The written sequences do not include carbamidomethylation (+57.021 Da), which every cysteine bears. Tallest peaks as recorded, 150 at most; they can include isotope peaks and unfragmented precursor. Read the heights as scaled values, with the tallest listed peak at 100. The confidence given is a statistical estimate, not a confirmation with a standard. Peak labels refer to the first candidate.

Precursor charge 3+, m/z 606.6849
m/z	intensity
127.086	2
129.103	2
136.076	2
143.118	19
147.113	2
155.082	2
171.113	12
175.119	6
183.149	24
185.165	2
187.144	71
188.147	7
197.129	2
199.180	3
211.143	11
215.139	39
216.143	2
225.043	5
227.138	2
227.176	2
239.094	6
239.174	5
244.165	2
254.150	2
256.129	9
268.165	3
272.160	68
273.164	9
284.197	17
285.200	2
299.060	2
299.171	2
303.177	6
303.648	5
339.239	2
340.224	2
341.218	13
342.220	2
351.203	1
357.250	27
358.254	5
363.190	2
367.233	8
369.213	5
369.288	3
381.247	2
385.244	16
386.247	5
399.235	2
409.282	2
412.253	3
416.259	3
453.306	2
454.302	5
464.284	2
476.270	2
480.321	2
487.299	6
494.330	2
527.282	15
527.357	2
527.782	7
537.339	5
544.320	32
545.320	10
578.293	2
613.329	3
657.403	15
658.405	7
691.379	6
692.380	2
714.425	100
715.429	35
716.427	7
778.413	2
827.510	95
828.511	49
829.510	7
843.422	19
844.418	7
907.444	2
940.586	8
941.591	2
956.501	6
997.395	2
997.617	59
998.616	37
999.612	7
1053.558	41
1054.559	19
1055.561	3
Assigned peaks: 147.113 y1+, 363.190 y3+, 476.270 y4+, 613.329 y5+, 843.422 y7+, 956.501 y8+, 1053.558 y9+, 527.282 y9++, 256.129 b3+, 369.213 b4+, 129.103 y1-H2O+, 351.203 b4-H2O+, 464.284 b5-H2O+, 341.218 a4+, 342.220 a4+ 13C, 527.782 y9++ 13C, 844.418 y7+ 13C, 1054.559 y9+ 13C, 1055.561 y9+ 13C2
Call: TGPLIGIIPITEHLSEK, fairly high, 90%
Modified residues: none; Molecular formula: C83H140N20O25; Calculated monoisotopic mass: 1817.0299 Da; Precursor error: +1.7 ppm; Share of listed intensity explained: 15%; Protein: Cys-tRNA(Pro)/Cys-tRNA(Cys) deacylase (IGS65_004535, A0AAX1K4T4); Location: 55-71; Order not fixed by the main ion series: T1-P3, I5-I8, T11-E12, S15-E16

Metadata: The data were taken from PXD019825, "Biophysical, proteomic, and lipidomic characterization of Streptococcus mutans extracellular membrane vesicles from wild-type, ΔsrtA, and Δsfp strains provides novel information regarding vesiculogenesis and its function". Source organism: Streptococcus mutans serotype C. Conditions of this sample: material: cytoplasmic membrane; medium: Terleckyj defined medium; genotype: sfp deletion. Proteins were digested with trypsin. Mass spectrometer used: Q Exactive HF.